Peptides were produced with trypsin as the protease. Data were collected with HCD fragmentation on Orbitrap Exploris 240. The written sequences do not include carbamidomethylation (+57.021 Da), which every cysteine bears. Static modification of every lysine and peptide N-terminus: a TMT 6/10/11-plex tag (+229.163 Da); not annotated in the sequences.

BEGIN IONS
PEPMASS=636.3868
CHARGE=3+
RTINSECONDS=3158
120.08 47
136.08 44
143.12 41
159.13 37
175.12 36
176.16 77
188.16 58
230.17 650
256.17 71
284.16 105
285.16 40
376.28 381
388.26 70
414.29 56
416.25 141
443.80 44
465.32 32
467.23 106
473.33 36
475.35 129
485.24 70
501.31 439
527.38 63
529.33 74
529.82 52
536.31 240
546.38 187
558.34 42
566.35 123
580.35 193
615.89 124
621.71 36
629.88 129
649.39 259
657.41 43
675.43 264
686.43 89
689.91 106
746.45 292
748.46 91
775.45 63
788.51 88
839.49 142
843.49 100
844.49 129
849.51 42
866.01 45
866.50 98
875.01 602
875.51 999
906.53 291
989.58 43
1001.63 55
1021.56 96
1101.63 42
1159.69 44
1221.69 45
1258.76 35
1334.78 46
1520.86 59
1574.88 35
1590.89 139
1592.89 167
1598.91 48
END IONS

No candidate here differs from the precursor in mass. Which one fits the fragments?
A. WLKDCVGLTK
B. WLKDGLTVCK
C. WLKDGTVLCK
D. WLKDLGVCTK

WLKDGTVLCK, labeled C.

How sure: secure, 99%
Assignments:
- y1, 376.28
- y2, 536.31
- y3, 649.39
- y4, 748.46
- y5, 849.51
- y6, 906.53
- y7, 1021.56
- y8++, 689.91
- y9++, 746.45
- b1, 416.25
- b2, 529.33
- b3++, 443.80
- b4, 1001.63
- b4++, 501.31
- b5++, 529.82
- b6, 1159.69
- b6++, 580.35
- b7, 1258.76
- b7++, 629.88
- b8++, 686.43
- a1, 388.26
- cleaved tag, 230.17